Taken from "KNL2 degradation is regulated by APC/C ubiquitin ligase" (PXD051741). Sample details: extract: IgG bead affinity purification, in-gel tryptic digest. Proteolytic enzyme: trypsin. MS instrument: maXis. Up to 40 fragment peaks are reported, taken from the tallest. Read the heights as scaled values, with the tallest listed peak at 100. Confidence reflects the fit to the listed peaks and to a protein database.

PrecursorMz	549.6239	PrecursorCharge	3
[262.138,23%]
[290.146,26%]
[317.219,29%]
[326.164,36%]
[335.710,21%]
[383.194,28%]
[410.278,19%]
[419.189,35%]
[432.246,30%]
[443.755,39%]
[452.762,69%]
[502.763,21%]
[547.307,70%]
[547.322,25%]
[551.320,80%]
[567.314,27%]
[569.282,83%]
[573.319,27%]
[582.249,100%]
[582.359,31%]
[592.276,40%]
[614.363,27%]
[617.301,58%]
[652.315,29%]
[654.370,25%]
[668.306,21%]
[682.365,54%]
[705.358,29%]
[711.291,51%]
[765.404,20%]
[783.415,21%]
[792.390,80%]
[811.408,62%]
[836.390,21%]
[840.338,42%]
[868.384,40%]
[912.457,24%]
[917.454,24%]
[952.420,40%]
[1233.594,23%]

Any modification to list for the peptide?
Yes - carbamidomethylation on C8 and carbamidomethylation on C11.

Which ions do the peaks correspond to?
mz,ion
792.390,y7
617.301,y11++
592.276,y5
952.420,y8
582.359,b6
432.246,y4
705.358,y6
317.219,y3
1233.594,y11
410.278,internal-KPAL

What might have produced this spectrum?
SVVKPALC[Carbamidomethyl]SLC[Carbamidomethyl]DGIK
Match confidence: firm

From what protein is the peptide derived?
Kinetochore protein NDC80 homolog (NDC80, Q9M1G5), residues 395 to 409.

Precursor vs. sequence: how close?
Calculation gives m/z 549.6250, hence an error of -2.0 ppm.